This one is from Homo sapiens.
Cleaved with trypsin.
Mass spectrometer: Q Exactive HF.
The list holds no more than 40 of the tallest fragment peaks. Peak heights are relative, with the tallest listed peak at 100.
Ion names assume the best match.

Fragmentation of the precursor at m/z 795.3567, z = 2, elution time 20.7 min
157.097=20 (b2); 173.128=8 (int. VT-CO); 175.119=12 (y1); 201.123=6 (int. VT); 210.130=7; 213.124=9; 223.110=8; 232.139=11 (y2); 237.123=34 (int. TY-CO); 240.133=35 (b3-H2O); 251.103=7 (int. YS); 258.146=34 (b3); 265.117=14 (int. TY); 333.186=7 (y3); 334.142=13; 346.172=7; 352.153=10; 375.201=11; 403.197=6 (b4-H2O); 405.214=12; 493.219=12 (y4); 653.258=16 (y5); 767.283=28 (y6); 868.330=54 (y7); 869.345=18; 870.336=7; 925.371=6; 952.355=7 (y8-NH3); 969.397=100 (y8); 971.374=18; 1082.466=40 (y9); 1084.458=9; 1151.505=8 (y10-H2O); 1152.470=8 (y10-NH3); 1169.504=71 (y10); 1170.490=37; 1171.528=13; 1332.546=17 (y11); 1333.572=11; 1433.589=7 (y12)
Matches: {"GVTYSLTTNC[Carbamidomethyl]C[Carbamidomethyl]TGR": "confident, 99%"}
Modifications: carbamidomethylation on C10 and carbamidomethylation on C11
Calculated mass: 1588.6974 Da
Explained intensity: 74%
Bonds covered: 12 of 13
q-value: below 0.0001
From protein: Sperm acrosome membrane-associated protein 4 (SPACA4, Q8TDM5)
Residues: 81-94
Protein's organism: Homo sapiens
Observed mass: 1588.699 Da